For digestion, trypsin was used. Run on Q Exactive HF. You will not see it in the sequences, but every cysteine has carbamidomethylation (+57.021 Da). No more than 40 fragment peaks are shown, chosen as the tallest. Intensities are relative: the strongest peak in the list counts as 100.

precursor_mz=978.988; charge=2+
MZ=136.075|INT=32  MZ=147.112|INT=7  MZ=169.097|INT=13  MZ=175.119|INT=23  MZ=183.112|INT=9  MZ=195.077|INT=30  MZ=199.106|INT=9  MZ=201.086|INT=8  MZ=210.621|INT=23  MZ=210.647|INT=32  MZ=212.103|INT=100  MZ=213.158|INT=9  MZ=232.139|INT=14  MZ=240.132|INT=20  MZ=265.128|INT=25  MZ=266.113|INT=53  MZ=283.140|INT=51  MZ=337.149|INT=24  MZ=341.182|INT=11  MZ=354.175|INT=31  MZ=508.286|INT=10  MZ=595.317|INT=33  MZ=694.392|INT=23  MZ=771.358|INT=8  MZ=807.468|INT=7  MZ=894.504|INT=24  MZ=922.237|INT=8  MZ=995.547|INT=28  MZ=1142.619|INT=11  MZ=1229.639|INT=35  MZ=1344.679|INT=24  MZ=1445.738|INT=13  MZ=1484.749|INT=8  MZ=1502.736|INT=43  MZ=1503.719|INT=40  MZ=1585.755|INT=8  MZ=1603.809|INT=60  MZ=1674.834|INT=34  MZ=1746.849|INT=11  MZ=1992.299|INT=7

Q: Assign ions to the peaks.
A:
| m/z | ion |
|---|---|
| 136.08 | Imm-Y |
| 169.10 | int PA |
| 175.12 | y1 |
| 195.08 | b2-NH3 |
| 212.10 | b2 |
| 213.16 | int LV |
| 232.14 | y2 |
| 240.13 | int PAA |
| 265.13 | b3-H2O |
| 266.11 | b3-NH3 |
| 283.14 | b3 |
| 337.15 | b4-NH3 |
| 341.18 | int PAAT |
| 354.18 | b4 |
| 508.29 | y4 |
| 595.32 | y5 |
| 694.39 | y6 |
| 807.47 | y7 |
| 894.50 | y8 |
| 995.55 | y9 |
| 1142.62 | y10 |
| 1229.64 | y11 |
| 1344.68 | y12 |
| 1445.74 | y13 |
| 1484.75 | y14-H2O |
| 1502.74 | y14 |
| 1503.72 | y14 isotope |
| 1585.76 | y15-H2O |
| 1603.81 | y15 |
| 1674.83 | y16 |

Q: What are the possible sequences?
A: NPAATGTDSFTSLVSYLGR
Estimated confidence: very strong, 99%

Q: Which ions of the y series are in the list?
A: y1, y2, y4, y5, y6, y7, y8, y9, y10, y11, y12, y13, y14, y15 and y16.

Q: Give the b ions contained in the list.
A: b2, b3 and b4.

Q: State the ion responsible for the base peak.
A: The m/z 212.103 peak is b2, meaning the first 2 residues (NP), charge 1+.